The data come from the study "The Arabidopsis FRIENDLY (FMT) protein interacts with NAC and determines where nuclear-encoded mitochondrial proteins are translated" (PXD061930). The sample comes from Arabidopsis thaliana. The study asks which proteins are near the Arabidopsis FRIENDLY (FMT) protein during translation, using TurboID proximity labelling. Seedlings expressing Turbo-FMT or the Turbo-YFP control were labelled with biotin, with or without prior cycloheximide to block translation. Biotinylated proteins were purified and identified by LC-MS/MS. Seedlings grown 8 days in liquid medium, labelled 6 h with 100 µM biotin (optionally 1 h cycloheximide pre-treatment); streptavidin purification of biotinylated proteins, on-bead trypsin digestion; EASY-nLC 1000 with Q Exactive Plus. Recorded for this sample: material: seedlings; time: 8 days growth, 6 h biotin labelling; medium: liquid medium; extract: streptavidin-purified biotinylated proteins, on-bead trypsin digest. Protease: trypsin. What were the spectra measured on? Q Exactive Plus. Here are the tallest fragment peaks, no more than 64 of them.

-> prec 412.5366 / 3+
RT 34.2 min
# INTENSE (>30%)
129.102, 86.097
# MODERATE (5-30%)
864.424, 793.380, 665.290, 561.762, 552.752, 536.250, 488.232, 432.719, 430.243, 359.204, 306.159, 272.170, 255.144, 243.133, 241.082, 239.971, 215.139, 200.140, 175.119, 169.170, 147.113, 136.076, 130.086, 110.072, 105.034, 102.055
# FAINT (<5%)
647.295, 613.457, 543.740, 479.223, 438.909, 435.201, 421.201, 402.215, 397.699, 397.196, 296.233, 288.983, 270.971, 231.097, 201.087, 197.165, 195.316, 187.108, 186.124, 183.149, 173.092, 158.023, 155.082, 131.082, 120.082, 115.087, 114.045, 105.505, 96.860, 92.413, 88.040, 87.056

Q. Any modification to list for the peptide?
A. No, none.

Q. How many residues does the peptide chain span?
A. It has 10 residues.

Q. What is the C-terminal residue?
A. Arginine, written R.

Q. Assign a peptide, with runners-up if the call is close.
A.
#1 IEEAKETEMR | 99%

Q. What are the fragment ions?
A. 86.097 imm. L/I | 102.055 imm. E | 173.092 internal-EA-CO | 175.119 y1 | 200.140 internal-AK | 201.087 internal-EA | 215.139 a2 | 231.097 internal-ET | 243.133 b2 | 306.159 y2 | 397.196 y6^2 | 397.699 y6^2 iso1 | 432.719 y7^2 | 435.201 y3 | 488.232 y8-H2O^2 | 536.250 y4 | 552.752 y9-H2O^2 | 561.762 y9^2 | 665.290 y5 | 793.380 y6 | 864.424 y7

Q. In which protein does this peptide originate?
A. Protein WEAK CHLOROPLAST MOVEMENT UNDER BLUE LIGHT 1 (WEB1, O48724), residues 669 to 678 (other genes whose proteins hold it: 3).

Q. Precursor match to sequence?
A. Using the theoretical m/z of 412.5361, one obtains an error of +1.3 ppm.

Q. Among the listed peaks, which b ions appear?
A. b2.

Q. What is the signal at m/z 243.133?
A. At m/z 243.133 the ion is b2, which denotes the first 2 residues (IE), charge 1+.